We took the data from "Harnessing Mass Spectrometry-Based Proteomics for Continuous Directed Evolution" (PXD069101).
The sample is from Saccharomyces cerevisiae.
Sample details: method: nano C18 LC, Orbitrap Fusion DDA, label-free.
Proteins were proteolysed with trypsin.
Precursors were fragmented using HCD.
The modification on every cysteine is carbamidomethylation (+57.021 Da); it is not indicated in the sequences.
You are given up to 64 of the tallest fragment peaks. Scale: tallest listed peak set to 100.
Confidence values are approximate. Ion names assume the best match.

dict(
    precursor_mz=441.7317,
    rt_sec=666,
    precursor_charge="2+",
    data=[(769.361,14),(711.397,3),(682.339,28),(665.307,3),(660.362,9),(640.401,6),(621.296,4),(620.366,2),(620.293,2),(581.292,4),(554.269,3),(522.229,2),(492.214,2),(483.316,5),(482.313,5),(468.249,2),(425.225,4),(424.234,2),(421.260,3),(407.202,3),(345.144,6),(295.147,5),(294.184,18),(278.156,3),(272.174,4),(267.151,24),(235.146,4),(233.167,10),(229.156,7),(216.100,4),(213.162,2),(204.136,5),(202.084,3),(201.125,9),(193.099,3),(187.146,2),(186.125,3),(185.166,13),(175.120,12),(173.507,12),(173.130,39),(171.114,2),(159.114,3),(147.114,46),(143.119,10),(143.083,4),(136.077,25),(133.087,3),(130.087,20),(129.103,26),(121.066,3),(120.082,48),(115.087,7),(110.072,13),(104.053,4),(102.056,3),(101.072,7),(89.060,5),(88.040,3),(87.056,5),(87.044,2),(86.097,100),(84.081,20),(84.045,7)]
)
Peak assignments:
120.082	F immonium
173.130	a2
682.339	y5
175.120	y1
201.125	b2
581.292	y4
665.307	y5-NH3
421.260	y3
Peptide: TVTCFVR
Match confidence: 95%
Chemical formula: C38H63N11O11S; Precursor mass error: +6.7 ppm; Bond coverage: 4 of 6; From protein: T-complex protein 1 subunit epsilon (CCT5, P40413); Protein positions: 403-409; Residues the ladder does not order: T1-V2, F5-V6